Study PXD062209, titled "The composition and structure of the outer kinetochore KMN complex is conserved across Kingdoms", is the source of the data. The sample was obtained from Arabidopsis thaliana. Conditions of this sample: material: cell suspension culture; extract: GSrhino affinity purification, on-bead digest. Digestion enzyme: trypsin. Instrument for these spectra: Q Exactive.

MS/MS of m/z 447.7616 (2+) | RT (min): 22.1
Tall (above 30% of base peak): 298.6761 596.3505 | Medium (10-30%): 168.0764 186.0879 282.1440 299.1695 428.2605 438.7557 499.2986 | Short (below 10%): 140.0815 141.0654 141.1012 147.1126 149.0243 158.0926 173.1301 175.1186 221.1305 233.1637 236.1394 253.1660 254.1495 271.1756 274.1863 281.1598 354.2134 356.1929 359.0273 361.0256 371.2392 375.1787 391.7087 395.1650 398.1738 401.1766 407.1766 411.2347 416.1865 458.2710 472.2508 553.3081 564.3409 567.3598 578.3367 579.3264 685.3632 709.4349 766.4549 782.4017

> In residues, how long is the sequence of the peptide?
Residue count: 9.

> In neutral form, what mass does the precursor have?
893.509 Da, found by subtracting 1.00728 from the m/z and multiplying the difference by 2.

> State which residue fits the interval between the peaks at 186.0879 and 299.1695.
Observed 113.0816, residue mass 113.0841, matched to leucine or isoleucine (L/I).

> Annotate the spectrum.
175.1186 y1 +R; 274.1863 y2 +V; 371.2392 y3 +P; 428.2605 y4 +G; 499.2986 y5 +A; 596.3505 y6 +P; 298.6761 y6++; 709.4349 y7 +I; 766.4549 y8 +G; 186.0879 b2 +QG; 299.1695 b3 +I; 354.2134 y3-NH3; 411.2347 y4-NH3; 579.3264 y6-NH3; 168.0764 b2-H2O; 281.1598 b3-H2O; 282.1440 b3-NH3; 158.0926 a2; 271.1756 a3; 438.7557 precursor-H2O++; 254.1495 internal-GPV

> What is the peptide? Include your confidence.
QGIPAGPVR (99%)

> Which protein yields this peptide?
Ribosomal RNA processing protein 1 homolog (AXX17_At5g20560, A0A178U9N3), residues 493 to 501; it is shared, with other genes numbering 4.

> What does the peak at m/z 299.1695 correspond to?
mz=299.1695; ion=b3; description=the first 3 residues (QGI), charge 1+